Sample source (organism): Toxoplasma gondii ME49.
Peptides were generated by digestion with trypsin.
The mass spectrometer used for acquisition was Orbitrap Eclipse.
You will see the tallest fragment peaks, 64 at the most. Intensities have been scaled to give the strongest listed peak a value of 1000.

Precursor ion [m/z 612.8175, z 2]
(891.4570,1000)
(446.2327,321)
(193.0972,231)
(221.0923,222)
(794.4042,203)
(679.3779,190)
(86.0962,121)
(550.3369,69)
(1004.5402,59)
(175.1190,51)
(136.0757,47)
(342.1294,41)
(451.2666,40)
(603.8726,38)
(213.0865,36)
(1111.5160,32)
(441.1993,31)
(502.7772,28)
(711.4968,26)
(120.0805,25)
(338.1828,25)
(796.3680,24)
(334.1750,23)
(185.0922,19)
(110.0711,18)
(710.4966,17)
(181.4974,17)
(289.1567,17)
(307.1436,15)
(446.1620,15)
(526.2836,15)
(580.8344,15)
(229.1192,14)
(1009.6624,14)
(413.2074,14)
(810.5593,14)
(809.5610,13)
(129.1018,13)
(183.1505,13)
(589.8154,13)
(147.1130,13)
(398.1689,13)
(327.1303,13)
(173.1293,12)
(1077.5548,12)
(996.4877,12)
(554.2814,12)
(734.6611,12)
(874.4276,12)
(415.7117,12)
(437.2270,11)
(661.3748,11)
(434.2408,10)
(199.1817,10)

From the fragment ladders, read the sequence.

The precursor, m/z 612.8175 with charge state 2+, has neutral mass 1223.620 Da.

y ions in order from the C-terminus, measured from water plus a proton (19.018):
y1 175.1190: +156.1012 = R
y2 338.1828: +163.0638 = Y
y3 451.2666: +113.0838 = L/I
y4 550.3369: +99.0703 = V
y5 679.3779: +129.0410 = E
y6 794.4042: +115.0263 = D
y7 891.4570: +97.0528 = P
y8 1004.5402: +113.0832 = L/I
Last y ion to whole peptide (MH+): 220.09 = a gap, perhaps G + Y

Beginning at a proton (1.007), read the b ions from the N-terminus:
b2 221.0923: +220.0850 = a gap, perhaps G + Y
b3 334.1750: +113.0827 = L/I

Reading, N- to C-terminus: [220.0850 Da]LPDEVLYR (unresolved stretches are given as masses). I and L are not distinguished.

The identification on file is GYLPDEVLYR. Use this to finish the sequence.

GY weighs 220.085, for the gap of 220.0850.
The peptide's calculated mass is 1223.619 Da.

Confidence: very strong, 99%
Annotated peaks:
imm(L/I)	86.0962
imm(Y)	136.0757
y1	175.1190
int. PD-CO	185.0922
a2	193.0972
int. PD	213.0865
b2	221.0923
int. EV	229.1192
b3	334.1750
y2	338.1828
int. PDE	342.1294
y3-NH3	434.2408
y7-H2O++	437.2270
int. PDEV	441.1993
y7++	446.2327
y3	451.2666
y8++	502.7772
y4	550.3369
int. PDEVL	554.2814
y5	679.3779
y6	794.4042
y7-NH3	874.4276
y7	891.4570
y8	1004.5402